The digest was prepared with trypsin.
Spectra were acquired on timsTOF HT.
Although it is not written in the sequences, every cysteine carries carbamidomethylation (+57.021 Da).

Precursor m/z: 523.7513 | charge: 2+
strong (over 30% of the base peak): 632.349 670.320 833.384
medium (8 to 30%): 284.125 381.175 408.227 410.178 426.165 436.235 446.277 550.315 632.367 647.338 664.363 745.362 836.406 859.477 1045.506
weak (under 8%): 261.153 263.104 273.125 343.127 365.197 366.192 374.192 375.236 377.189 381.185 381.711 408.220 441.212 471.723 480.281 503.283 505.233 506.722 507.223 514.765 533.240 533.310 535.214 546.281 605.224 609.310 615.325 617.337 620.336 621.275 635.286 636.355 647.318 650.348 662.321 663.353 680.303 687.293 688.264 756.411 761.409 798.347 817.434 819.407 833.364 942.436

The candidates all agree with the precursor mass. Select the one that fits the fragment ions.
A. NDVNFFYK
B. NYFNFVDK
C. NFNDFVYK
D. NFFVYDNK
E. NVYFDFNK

E, NVYFDFNK. Matching b and y ions: 1 for A, 0 for B, 0 for C, 1 for D and 5 for E.

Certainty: 0.85
Peak assignments:
y6	833.384
y5	670.320
int(YFD)	426.165
y3	408.227
b4-NH3	507.223
y4-H2O	505.233
y2	261.153
b3	377.189
b5-H2O	621.275